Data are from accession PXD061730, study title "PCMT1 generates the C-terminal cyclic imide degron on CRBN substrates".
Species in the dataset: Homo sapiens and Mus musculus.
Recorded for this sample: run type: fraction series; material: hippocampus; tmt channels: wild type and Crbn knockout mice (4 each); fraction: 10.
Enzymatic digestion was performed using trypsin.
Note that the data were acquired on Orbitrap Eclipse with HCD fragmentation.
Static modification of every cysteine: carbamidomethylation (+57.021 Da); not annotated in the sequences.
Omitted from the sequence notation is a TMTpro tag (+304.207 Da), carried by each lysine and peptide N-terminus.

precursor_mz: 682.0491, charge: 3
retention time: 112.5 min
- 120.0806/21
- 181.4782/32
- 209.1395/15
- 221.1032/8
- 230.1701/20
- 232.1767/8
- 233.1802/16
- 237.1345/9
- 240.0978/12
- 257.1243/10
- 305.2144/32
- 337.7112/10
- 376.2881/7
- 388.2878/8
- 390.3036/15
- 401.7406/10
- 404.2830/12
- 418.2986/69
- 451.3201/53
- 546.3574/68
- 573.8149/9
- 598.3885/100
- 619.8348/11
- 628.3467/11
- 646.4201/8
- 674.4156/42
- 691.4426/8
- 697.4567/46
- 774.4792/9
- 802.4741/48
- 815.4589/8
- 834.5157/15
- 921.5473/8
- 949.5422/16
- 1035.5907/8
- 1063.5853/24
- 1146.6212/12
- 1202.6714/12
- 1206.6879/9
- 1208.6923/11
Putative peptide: LQQQFNM(ox)HVFK (very high)
PTMs: oxidation on M7 | Error: +1.6 ppm | Explained intensity: 74% | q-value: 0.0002 | Neutral mass: 2043.125 Da | Residues the ladder does not order: none
Assigned peaks: {"y1": 451.3201, "y2": 598.3885, "y3": 697.4567, "y4": 834.5157, "b1": 418.2986, "b2": 546.3574, "b3": 674.4156, "b4": 802.4741, "b5": 949.5422, "b6": 1063.5853, "b7-CH4SO": 1146.6212, "a1": 390.3036, "a3": 646.4201, "a4": 774.4792, "a5": 921.5473, "a6": 1035.5907, "int(HV-CO)": 209.1395, "int(HV)": 237.1345, "int(QQ)": 257.1243, "Imm-F": 120.0806, "cleaved tag": 305.2144}